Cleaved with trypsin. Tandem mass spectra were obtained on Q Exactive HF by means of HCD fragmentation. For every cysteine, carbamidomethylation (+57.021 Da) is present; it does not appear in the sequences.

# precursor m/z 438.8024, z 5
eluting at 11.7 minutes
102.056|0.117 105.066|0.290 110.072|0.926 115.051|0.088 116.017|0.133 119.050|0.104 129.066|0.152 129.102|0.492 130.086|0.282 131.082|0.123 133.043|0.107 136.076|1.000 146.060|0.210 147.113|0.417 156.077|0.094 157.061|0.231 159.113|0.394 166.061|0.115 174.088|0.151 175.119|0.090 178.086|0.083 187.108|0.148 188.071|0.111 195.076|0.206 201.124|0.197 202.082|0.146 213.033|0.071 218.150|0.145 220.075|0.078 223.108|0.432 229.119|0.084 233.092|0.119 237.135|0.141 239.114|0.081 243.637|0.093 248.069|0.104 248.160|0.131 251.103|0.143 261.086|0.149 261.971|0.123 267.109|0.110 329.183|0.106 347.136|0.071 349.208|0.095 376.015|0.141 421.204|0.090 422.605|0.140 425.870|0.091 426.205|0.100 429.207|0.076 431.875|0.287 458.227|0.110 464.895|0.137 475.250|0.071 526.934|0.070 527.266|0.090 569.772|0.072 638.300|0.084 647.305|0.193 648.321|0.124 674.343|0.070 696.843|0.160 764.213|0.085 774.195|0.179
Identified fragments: imm(E) (102.056), imm(H) (110.072), y1-H2O (129.102), y1-NH3 (130.086), imm(C(cam)) (133.043), imm(Y) (136.076), y1 (147.113), a2 (174.088), b2 (202.082), y4++ (243.637), y2 (248.160), b3-H2O (347.136), y3 (349.208), y7++ (429.207), y11+++ (431.875), y12+++ (464.895), y14+++ (526.934), y14+++ iso1 (527.266), y10-H2O++ (569.772), y11-H2O++ (638.300), y11++ (647.305), y12++ (696.843)
Top candidate: NSYSCSVVHEGLHN(-17.03)HHTTK
Confidence in the match: leaning, 70%
Also possible: n/a